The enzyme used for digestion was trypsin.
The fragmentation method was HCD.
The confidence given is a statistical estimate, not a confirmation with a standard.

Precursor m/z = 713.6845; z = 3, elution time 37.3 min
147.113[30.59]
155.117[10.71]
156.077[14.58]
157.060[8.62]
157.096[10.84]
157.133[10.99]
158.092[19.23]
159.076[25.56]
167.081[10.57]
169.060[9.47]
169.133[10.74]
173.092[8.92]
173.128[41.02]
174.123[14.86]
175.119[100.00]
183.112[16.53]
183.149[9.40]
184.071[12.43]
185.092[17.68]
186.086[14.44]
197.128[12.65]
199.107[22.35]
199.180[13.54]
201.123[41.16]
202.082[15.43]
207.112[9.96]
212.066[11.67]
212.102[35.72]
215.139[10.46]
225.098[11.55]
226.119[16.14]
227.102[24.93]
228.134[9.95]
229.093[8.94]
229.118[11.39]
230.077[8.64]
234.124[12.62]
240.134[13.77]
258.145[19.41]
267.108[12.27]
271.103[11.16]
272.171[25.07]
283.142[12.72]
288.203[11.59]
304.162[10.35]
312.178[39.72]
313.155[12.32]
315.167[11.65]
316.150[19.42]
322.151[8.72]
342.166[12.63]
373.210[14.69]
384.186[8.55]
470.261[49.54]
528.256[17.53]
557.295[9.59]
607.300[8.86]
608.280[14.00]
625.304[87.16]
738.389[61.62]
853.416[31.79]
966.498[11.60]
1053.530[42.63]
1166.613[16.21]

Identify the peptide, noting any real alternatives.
{"ASANNNSNSLLSLDLPSHER": "99%"}

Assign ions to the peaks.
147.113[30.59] [unassigned]
155.117[10.71] [unassigned]
156.077[14.58] [unassigned]
157.060[8.62] [unassigned]
157.096[10.84] [unassigned]
157.133[10.99] [unassigned]
158.092[19.23] [y1-17]
159.076[25.56] [b2]
167.081[10.57] [unassigned]
169.060[9.47] [unassigned]
169.133[10.74] [unassigned]
173.092[8.92] [unassigned]
173.128[41.02] [unassigned]
174.123[14.86] [unassigned]
175.119[100.00] [y1]
183.112[16.53] [unassigned]
183.149[9.40] [unassigned]
184.071[12.43] [unassigned]
185.092[17.68] [unassigned]
186.086[14.44] [unassigned]
197.128[12.65] [unassigned]
199.107[22.35] [unassigned]
199.180[13.54] [unassigned]
201.123[41.16] [unassigned]
202.082[15.43] [unassigned]
207.112[9.96] [unassigned]
212.066[11.67] [unassigned]
212.102[35.72] [b3-18]
215.139[10.46] [unassigned]
225.098[11.55] [unassigned]
226.119[16.14] [unassigned]
227.102[24.93] [unassigned]
228.134[9.95] [unassigned]
229.093[8.94] [unassigned]
229.118[11.39] [unassigned]
230.077[8.64] [unassigned]
234.124[12.62] [unassigned]
240.134[13.77] [unassigned]
258.145[19.41] [unassigned]
267.108[12.27] [unassigned]
271.103[11.16] [unassigned]
272.171[25.07] [unassigned]
283.142[12.72] [unassigned]
288.203[11.59] [unassigned]
304.162[10.35] [y2]
312.178[39.72] [unassigned]
313.155[12.32] [y5^2]
315.167[11.65] [internal NSL]
316.150[19.42] [internal SLD]
322.151[8.72] [internal PSH]
342.166[12.63] [unassigned]
373.210[14.69] [unassigned]
384.186[8.55] [unassigned]
470.261[49.54] [unassigned]
528.256[17.53] [y4]
557.295[9.59] [unassigned]
607.300[8.86] [unassigned]
608.280[14.00] [y5-17]
625.304[87.16] [y5]
738.389[61.62] [y6]
853.416[31.79] [y7]
966.498[11.60] [y8]
1053.530[42.63] [y9]
1166.613[16.21] [y10]

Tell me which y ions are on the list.
y1, y2, y4, y5, y6, y7, y8, y9 and y10.

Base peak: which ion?
For m/z 175.119, the assignment is y1: the last residue (R), charge 1+.

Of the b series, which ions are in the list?
b2.

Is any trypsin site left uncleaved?
The peptide contains none.